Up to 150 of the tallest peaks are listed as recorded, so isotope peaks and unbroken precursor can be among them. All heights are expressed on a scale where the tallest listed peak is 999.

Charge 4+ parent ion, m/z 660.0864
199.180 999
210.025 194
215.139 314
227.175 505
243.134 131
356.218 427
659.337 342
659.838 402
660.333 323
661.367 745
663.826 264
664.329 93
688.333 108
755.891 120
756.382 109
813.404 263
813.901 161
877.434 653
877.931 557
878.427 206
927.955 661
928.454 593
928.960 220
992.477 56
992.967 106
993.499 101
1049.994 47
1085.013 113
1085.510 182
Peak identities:
688.333,y6
663.826,y13²⁺
755.891,y15²⁺
813.404,y16²⁺
877.434,y18²⁺
927.955,y19²⁺
992.477,y20²⁺
1085.013,y22²⁺
227.175,b2
356.218,b3
199.180,a2
215.139,internal IE-CO
243.134,internal IE
664.329,y13²⁺ M+1
813.901,y16²⁺ M+1
877.931,y18²⁺ M+1
878.427,y18²⁺ M+2
928.454,y19²⁺ M+1
928.960,y19²⁺ M+2
1085.510,y22²⁺ M+1
Top candidate: LIEIANETGADAISHGATGKGNDQVR (confidence 90%)
Elemental formula: C109H181N35O41
Theoretical neutral mass: 2636.3154 Da
Mass error: +0.4 ppm
Explained intensity: 74%
Protein: Argininosuccinate synthase (argG, P59604)
Protein positions: 103-128
Observed mass: 2636.316 Da
Stretches of unproven order: A5-N6, G9-A10, A12-I13, S14-K20, G21-R26

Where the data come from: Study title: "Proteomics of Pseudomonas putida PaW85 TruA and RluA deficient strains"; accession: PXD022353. Taxon: Pseudomonas putida KT2440. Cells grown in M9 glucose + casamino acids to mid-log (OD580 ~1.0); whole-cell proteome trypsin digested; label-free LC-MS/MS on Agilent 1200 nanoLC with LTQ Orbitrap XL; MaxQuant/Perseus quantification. Sample details: strain: PaW85 (KT2440 isogenic); material: whole cells; genotype: rluA deletion; medium: M9 glucose + casamino acids; time: mid-log phase. Digestion was done with trypsin. Recorded on LTQ Orbitrap XL.